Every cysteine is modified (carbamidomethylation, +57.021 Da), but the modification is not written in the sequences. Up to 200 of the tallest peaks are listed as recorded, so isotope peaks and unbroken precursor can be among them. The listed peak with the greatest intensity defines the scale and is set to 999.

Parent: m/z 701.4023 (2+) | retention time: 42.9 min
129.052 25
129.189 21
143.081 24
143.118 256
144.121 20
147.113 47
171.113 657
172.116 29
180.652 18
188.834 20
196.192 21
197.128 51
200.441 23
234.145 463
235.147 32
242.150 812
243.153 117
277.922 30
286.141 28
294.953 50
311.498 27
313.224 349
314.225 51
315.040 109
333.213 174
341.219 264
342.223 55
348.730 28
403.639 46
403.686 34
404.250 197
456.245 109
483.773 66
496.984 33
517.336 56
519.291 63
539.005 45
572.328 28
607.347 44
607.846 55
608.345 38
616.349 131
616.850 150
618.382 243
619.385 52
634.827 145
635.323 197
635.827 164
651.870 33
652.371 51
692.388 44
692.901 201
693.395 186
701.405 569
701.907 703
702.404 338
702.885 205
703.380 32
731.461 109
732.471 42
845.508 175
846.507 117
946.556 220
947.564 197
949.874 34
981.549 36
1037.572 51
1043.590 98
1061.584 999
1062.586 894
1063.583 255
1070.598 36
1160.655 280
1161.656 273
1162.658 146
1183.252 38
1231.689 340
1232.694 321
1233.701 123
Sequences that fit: {"VAAVDTNLTLAVSK": 0.99}
Modified residues: none; Elemental formula: C61H108N16O21; Calculated monoisotopic mass: 1400.7875 Da; Error: +1.8 ppm; Backbone bonds with an ion: 13 of 13; Protein: Conserved oligomeric Golgi complex subunit 5 (COG5, Q9UP83); Species: Homo sapiens; Order not fixed by the main ion series: none
Peaks accounted for:
- internal AA, 143.081
- a2+, 143.118
- a2+ isotope, 144.121
- y1+, 147.113
- b2+, 171.113
- b2+ isotope, 172.116
- y2+, 234.145
- y2+ isotope, 235.147
- b3+, 242.150
- b3+ isotope, 243.153
- internal AVD, 286.141
- a4+, 313.224
- a4+ isotope, 314.225
- y3+, 333.213
- b4+, 341.219
- b4+ isotope, 342.223
- y4+, 404.250
- b5+, 456.245
- y5+, 517.336
- y12-H2O++, 607.347
- y12-H2O++ isotope, 607.846
- y12-H2O++ 2nd isotope, 608.345
- y12++, 616.349
- y12++ isotope, 616.850
- y6+, 618.382
- y6+ isotope, 619.385
- y13++, 651.870
- y13++ isotope, 652.371
- prec++, 701.405
- prec++ isotope, 701.907
- prec++ 2nd isotope, 702.404
- y7+, 731.461
- y7+ isotope, 732.471
- y8+, 845.508
- y8+ isotope, 846.507
- y9+, 946.556
- y9+ isotope, 947.564
- y10+, 1061.584
- y10+ isotope, 1062.586
- y10+ 2nd isotope, 1063.583
- y11+, 1160.655
- y11+ isotope, 1161.656
- y11+ 2nd isotope, 1162.658
- y12+, 1231.689
- y12+ isotope, 1232.694
- y12+ 2nd isotope, 1233.701

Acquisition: Source organism: Homo sapiens. These are HCD spectra.